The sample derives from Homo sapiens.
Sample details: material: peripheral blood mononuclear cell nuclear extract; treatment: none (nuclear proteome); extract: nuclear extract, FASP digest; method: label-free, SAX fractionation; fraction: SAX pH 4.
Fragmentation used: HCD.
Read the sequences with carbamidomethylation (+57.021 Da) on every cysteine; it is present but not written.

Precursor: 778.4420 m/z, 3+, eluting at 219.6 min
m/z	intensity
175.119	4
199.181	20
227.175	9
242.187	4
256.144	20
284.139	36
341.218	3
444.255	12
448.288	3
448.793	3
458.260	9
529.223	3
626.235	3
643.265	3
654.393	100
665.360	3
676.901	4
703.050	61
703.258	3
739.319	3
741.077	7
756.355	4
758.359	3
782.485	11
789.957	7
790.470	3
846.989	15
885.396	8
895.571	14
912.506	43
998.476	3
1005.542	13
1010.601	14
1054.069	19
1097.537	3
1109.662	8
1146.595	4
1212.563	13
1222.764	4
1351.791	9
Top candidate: LLPWMNNIELVDLKPLPTAR, probability 99%
Error: +2.8 ppm | Intensity explained: 84% | Precursor neutral mass: 2332.304 Da | Residues the ladder does not order: N7-I8, E9-L10, P15-L16, P17-A19
Peak labels: 175.119 y1, 199.181 a2, 227.175 b2, 242.187 internal LK, 256.144 internal PW-28, 284.139 internal PW, 444.255 y4, 448.288 y8(2+), 448.793 y8(2+) iso1, 529.223 internal PWMN, 643.265 internal PWMNN, 654.393 y6, 703.050 y18(3+), 782.485 y7, 789.957 y14(2+), 846.989 y15(2+), 895.571 y8, 912.506 y16(2+), 1005.542 y17(2+), 1010.601 y9, 1054.069 y18(2+), 1109.662 y10, 1351.791 y12